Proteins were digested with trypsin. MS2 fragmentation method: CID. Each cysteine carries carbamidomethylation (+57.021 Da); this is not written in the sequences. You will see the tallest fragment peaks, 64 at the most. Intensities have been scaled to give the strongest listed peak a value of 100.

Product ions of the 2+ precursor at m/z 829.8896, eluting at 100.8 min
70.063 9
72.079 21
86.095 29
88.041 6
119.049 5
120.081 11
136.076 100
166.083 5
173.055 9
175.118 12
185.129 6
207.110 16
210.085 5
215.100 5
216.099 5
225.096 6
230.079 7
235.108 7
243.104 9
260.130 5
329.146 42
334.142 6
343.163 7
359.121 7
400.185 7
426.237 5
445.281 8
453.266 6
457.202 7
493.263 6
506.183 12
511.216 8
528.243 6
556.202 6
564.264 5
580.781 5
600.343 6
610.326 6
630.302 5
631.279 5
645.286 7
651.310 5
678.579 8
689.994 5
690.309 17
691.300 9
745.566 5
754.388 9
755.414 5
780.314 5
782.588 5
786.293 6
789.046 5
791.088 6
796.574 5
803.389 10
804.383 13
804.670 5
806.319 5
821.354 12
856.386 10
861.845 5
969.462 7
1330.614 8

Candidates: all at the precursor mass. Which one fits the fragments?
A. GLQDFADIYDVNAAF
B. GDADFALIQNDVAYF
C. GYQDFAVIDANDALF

Answer: B
Match counts for b and y ions: 1 for A, 11 for B and 1 for C.

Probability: 99%
Fragment matches:
* 166.083 = y(1) +F
* 329.146 = y(2) +Y
* 400.185 = y(3) +A
* 856.386 = y(7)
* 969.462 = y(8) +I
* 173.055 = b(2) +GD
* 359.121 = b(4) +AD
* 506.183 = b(5) +F
* 690.309 = b(7) +AL
* 803.389 = b(8) +I
* 1330.614 = b(13)
* 216.099 = a(3)
* 185.129 = internal AL
* 207.110 = internal AY-CO
* 215.100 = internal DV
* 235.108 = internal AY
* 445.281 = internal FALI
* 457.202 = internal QNDV
* 72.079 = imm V
* 86.095 = imm L/I
* 120.081 = imm F
* 136.076 = imm Y